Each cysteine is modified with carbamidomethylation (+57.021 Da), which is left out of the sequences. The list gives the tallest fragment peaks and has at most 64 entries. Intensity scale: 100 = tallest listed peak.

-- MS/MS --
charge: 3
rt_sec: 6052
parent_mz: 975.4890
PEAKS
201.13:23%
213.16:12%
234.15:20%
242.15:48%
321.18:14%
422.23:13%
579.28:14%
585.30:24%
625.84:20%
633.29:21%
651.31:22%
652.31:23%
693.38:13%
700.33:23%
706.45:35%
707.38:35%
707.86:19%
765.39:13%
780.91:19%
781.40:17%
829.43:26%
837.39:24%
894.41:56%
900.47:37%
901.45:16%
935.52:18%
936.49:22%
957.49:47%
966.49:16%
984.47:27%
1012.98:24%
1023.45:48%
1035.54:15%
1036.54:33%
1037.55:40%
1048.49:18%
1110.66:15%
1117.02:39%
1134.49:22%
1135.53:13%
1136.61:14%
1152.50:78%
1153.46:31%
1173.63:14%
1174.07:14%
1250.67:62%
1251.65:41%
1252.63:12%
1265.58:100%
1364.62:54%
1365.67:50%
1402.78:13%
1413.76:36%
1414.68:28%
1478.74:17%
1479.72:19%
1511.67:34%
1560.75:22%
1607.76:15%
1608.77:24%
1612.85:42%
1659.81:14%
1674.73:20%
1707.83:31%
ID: SISQYLHAGPPVYFVLEEGHDYTSSK
Match probability: 99%
Next best: n/a
Mods: none
Matched intensity: 50%
Backbone bonds with an ion: 18 of 25
Precursor neutral mass: 2923.445 Da
Peak labels:
m/z 234.15: y2
m/z 321.18: y3
m/z 422.23: y4
m/z 585.30: y5
m/z 700.33: y6
m/z 837.39: y7
m/z 894.41: y8
m/z 1023.45: y9
m/z 1152.50: y10
m/z 1265.58: y11
m/z 633.29: y11(2+)
m/z 984.47: y17(2+)
m/z 1012.98: y18(2+)
m/z 201.13: b2
m/z 579.28: b5
m/z 829.43: b7
m/z 900.47: b8
m/z 957.49: b9
m/z 1250.67: b12
m/z 625.84: b12(2+)
m/z 707.38: b13(2+)
m/z 780.91: b14(2+)
m/z 1134.49: y10-18
m/z 1036.54: b10-18
m/z 1035.54: b19-18(2+)
m/z 213.16: internal VL
m/z 1037.55: b10-18 isotope

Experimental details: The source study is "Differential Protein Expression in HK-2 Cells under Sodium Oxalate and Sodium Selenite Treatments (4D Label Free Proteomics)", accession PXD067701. The sample material stems from Homo sapiens. Sample details: strain: HK-2; material: cells. The proteins were cleaved with trypsin. The instrument in this experiment was Q Exactive; ions were fragmented by HCD.